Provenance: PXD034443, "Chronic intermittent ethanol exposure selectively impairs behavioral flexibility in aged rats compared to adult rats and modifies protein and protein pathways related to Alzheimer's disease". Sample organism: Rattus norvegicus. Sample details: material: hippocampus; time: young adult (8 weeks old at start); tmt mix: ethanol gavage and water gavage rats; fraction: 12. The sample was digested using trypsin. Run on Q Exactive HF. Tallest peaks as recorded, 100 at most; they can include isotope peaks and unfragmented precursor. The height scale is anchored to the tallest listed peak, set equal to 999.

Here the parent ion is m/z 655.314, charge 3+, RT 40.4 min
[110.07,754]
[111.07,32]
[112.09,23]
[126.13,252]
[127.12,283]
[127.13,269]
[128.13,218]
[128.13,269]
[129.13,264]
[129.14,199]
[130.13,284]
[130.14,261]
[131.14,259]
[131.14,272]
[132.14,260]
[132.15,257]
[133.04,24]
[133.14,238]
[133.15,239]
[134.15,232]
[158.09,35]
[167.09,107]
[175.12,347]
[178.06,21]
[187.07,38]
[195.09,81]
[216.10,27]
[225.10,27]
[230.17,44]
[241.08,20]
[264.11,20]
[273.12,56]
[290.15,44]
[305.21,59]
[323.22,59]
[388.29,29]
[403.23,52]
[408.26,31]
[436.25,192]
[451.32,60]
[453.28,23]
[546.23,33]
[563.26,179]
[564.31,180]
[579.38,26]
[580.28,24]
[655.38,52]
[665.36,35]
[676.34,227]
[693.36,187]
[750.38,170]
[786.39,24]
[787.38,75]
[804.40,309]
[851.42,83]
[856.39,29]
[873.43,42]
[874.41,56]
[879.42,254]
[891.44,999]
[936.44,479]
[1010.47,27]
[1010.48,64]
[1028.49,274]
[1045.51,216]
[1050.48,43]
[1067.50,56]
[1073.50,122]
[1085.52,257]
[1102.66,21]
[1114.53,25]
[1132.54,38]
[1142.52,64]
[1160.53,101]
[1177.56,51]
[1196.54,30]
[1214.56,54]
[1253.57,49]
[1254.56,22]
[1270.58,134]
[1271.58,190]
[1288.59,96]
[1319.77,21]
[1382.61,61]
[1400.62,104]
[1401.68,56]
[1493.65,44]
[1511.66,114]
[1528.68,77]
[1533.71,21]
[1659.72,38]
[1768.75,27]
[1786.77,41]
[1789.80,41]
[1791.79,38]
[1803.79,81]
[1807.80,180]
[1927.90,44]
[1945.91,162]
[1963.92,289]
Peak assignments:
110.07,H immonium
111.07,H immonium isotope
112.09,R-NH3 immonium
126.13,reporter
127.12,reporter
127.13,reporter
128.13,reporter
128.13,reporter
129.13,reporter
129.14,reporter
130.13,reporter
130.14,reporter
131.14,reporter
131.14,reporter
132.14,reporter
132.15,reporter
133.04,C(cam) immonium
133.14,reporter
133.15,reporter
134.15,reporter
158.09,y1-NH3
167.09,int(GH-CO)
175.12,y1
187.07,int(EG)
195.09,int(GH)
216.10,int(SQ)
225.10,int(HS)
273.12,y2-NH3
290.15,y2
305.21,tag ion
403.23,y3
408.26,a1
436.25,b1
546.23,y4-NH3
563.26,y4
564.31,b2
665.36,a3
676.34,y5
693.36,b3
750.38,b4
786.39,y6-H2O
787.38,y6-NH3
804.40,y6
851.42,a5
873.43,y7-H2O
874.41,y7-NH3
879.42,b5
891.44,y7
936.44,b6
1010.48,y8-H2O
1028.49,y8
1045.51,a7
1067.50,y9-H2O
1073.50,b7
1085.52,y9
1132.54,a8
1142.52,b8-H2O
1160.53,b8
1196.54,y10-H2O
1214.56,y10
1253.57,y11-H2O
1254.56,y11-H2O isotope
1270.58,b9-H2O
1271.58,y11
1288.59,b9
1382.61,y12-H2O
1400.62,y12
1401.68,b10
1511.66,y13-NH3
1528.68,y13
1789.80,b13
1963.92,parent
Sequence: (tmtpro)-MQEGEGHSQLC(cam)LDR, 0.99
Elemental formula: C73[13C]7H131N23[15N]2O28S2; Share of listed intensity explained: 90%; From protein: General transcription factor 3C polypeptide 2 (Gtf3c2, A0A8I6A405); Protein's organism: Rattus norvegicus